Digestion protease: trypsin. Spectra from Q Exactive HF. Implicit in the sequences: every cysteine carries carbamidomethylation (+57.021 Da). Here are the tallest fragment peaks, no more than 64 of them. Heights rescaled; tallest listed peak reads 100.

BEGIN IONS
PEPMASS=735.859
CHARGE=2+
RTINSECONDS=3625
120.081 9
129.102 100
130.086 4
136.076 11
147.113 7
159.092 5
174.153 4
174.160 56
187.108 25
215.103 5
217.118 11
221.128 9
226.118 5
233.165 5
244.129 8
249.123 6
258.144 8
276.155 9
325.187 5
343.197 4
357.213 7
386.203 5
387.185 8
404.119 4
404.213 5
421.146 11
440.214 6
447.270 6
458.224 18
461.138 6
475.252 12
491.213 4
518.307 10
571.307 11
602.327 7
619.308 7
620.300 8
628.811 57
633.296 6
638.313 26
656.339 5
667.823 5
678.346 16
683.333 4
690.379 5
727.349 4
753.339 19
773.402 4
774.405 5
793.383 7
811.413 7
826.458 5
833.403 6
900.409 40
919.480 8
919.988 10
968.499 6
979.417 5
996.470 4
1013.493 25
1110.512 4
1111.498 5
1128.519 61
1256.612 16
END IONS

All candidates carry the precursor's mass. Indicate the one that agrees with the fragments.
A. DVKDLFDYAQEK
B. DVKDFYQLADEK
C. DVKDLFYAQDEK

DVKDLFDYAQEK, listed as A.

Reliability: high, 99%
Fragment assignments: [(129.102, "y1-H2O+"), (1128.519, "y9+"), (628.811, "y10++"), (900.409, "y7+"), (638.313, "y5+"), (187.108, "a2+"), (1013.493, "y8+"), (753.339, "y6+"), (458.224, "b4+"), (678.346, "y11++"), (1256.612, "y10+"), (475.252, "y4+"), (571.307, "b5+"), (136.076, "immonium Y"), (120.081, "immonium F"), (276.155, "y2+"), (387.185, "y3-NH3+"), (258.144, "y2-H2O+"), (620.300, "y5-H2O+"), (244.129, "internal-KD"), (357.213, "internal-KDL"), (147.113, "y1+"), (440.214, "b4-H2O+"), (833.403, "b7+"), (404.213, "y3+"), (1111.498, "y9-NH3+"), (386.203, "y3-H2O+"), (215.103, "b2+"), (325.187, "b3-H2O+"), (130.086, "y1-NH3+"), (491.213, "internal-DLFD"), (996.470, "b8+"), (1110.512, "y9-H2O+"), (727.349, "prec-NH3++"), (343.197, "b3+")]